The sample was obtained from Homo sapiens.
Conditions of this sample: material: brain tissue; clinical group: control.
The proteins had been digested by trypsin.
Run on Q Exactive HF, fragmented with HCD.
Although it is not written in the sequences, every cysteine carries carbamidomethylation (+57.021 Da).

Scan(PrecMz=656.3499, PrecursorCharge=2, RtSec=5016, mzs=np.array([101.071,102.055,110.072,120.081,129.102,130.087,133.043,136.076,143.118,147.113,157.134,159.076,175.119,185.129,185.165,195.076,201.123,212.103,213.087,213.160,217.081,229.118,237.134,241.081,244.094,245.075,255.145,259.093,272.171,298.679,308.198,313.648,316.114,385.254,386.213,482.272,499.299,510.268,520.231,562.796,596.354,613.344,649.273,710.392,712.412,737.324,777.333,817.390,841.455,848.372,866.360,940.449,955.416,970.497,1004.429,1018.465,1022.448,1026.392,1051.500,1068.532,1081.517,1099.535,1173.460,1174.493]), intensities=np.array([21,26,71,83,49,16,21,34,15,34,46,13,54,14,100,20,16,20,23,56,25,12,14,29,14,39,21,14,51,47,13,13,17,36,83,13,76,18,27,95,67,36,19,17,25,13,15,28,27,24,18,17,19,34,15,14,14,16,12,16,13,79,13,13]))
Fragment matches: y1+ +R (175.119); y3+ +PN (386.213); y4+ +I (499.299); y5+ +N (613.344); y6+ +V (712.412); y7+ +E (841.455); y8+ +E (970.497); y9+ +E (1099.535); b2+ +LV (213.160); y4-NH3+ (482.272); a2+ (185.165); immonium E (102.055)
Likeliest peptide: LVEEEVNIPNR (near certain)
Modifications: none; Explained intensity: 31%; Bonds covered: 8 of 10; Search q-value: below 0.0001; Source protein: Methionine adenosyltransferase 2 subunit beta (MAT2B, Q9NZL9); Organism: Homo sapiens; Residues whose order the peaks leave open: L1-V2, P9-N10